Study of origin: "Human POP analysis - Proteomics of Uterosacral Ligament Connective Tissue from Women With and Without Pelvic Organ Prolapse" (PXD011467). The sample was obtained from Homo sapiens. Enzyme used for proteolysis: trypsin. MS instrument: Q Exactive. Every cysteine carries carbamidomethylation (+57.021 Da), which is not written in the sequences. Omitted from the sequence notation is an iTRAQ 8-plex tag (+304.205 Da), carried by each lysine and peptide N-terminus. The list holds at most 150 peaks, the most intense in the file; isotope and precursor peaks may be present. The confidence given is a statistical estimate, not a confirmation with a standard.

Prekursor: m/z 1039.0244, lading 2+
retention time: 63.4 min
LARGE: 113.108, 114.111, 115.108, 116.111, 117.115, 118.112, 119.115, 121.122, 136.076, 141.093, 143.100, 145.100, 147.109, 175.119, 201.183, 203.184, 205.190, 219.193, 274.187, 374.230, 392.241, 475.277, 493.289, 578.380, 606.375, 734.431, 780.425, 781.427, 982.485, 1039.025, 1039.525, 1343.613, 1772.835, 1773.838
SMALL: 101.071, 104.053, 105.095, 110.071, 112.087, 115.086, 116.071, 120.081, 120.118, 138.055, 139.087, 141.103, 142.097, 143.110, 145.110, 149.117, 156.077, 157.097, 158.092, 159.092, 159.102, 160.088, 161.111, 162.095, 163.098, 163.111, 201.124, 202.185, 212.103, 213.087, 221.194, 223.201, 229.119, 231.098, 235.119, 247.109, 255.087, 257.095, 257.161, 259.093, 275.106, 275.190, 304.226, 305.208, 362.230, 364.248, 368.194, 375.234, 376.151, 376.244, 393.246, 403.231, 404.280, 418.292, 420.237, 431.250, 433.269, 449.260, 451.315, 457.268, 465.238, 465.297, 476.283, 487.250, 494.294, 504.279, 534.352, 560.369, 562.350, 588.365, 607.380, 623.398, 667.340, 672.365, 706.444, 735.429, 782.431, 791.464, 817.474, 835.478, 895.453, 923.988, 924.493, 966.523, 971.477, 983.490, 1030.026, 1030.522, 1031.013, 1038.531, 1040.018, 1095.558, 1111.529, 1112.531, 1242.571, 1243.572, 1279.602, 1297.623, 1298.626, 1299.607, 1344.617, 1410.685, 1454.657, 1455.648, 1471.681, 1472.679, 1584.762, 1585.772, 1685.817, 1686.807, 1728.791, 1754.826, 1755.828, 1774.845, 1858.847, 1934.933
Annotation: y1 175.119, y2 274.187, y3 403.231, y4 504.279, y5 667.340, y6 780.425, y7 895.453, y8 982.485, y9 1111.529, y10 1242.571, y11 1343.613, y12 1471.681, y13 1584.762, y14 1685.817, b1 392.241, b2 493.289, b3 606.375, b4 734.431, b5 835.478, b6 966.523, b7 1095.558, b9 1297.623, b10 1410.685, y1-NH3 158.092, y2-NH3 257.161, y4-NH3 487.250, y12-NH3 1454.657, b2-H2O 475.277, b3-H2O 588.365, b5-H2O 817.474, b9-H2O 1279.602, a1 364.248, a2 465.297, a3 578.380, a4 706.444, p-H2O++ 1030.026, p++ 1039.025, int DI-CO 201.124, int TE-H2O 213.087, int DI 229.119, int TE 231.098, Imm-Q 101.071, Imm-M 104.053, Imm-R-NH3 112.087, Imm-Y 136.076, tag reporter 113.108, tag reporter 114.111, tag reporter 115.108, tag reporter 116.111, tag reporter 117.115, tag reporter 118.112, tag reporter 119.115, tag reporter 120.118, tag reporter 121.122, y2 isotope 275.190, b1 isotope 393.246, b2-H2O isotope 476.283, b2 isotope 494.294, b3 isotope 607.380, b4 isotope 735.429, y6 isotope 781.427, y6 2nd isotope 782.431, y8 isotope 983.490, p-H2O++ isotope 1030.522, p++ isotope 1039.525, p++ 2nd isotope 1040.018, y9 isotope 1112.531, y10 isotope 1243.572, b9 isotope 1298.626, y11 isotope 1344.617, y12-NH3 isotope 1455.648, y12 isotope 1472.679, y13 isotope 1585.772, y14 isotope 1686.807
Ranking:
#1 STLQTMESDIYTEVR	0.99
Precursor error: -0.5 ppm
Cleavages seen: 14 of 14
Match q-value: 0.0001
Taxon: Homo sapiens
Precursor neutral mass: 2076.034 Da